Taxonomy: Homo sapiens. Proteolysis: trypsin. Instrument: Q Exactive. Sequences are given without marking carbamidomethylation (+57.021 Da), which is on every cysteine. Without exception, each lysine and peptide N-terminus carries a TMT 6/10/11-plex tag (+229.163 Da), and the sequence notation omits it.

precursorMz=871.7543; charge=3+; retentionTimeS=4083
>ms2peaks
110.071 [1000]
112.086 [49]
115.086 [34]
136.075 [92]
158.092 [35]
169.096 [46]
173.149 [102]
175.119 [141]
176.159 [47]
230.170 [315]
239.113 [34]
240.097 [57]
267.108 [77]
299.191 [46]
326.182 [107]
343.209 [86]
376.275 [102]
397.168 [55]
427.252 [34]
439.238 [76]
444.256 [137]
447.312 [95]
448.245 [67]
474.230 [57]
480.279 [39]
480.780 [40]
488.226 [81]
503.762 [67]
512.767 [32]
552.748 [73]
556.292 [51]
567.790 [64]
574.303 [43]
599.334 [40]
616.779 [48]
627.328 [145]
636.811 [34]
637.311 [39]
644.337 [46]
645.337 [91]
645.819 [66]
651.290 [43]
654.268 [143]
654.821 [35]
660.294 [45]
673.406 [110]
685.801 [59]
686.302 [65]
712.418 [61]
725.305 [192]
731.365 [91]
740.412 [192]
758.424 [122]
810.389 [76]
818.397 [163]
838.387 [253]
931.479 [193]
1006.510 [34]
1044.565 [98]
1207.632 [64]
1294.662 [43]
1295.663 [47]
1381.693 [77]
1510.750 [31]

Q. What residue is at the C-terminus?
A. Arginine [R].

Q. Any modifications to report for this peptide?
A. Yes, modified as follows: phosphorylation on S1.

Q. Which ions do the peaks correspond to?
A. 175.119 y1, 343.209 y3, 444.256 y4, 644.337 y6, 731.365 y7, 818.397 y8, 931.479 y9, 1044.565 y10, 1207.632 y11, 1294.662 y12, 1381.693 y13, 397.168 b1, 654.268 b3, 725.305 b4, 838.387 b5, 488.226 b6 2+, 552.748 b7 2+, 616.779 b8 2+, 660.294 b9 2+, 158.092 y1-NH3, 326.182 y3-NH3, 427.252 b2-H3PO4, 556.292 b3-H3PO4, 627.328 b4-H3PO4, 740.412 b5-H3PO4, 439.238 b6-H3PO4 2+, 1006.510 b7-H3PO4, 503.762 b7-H3PO4 2+, 567.790 b8-H3PO4 2+, 651.290 b9-H2O 2+, 654.821 b10-H3PO4 2+, 810.389 a5, 169.096 int PA, 239.113 int HE-CO, 267.108 int HE, 110.071 Imm-H, 112.086 Imm-R-NH3, 136.075 Imm-Y, 230.170 intact tag, 1295.663 y12 M+1

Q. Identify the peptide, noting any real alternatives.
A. S[+79.9663]QEALHEQSSYILSSAETPAR - 99%

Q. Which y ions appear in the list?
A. y1, y3, y4, y6, y7, y8, y9, y10, y11, y12 and y13.

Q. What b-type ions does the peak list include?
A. b1, b3, b4, b5, b6, b7, b8 and b9.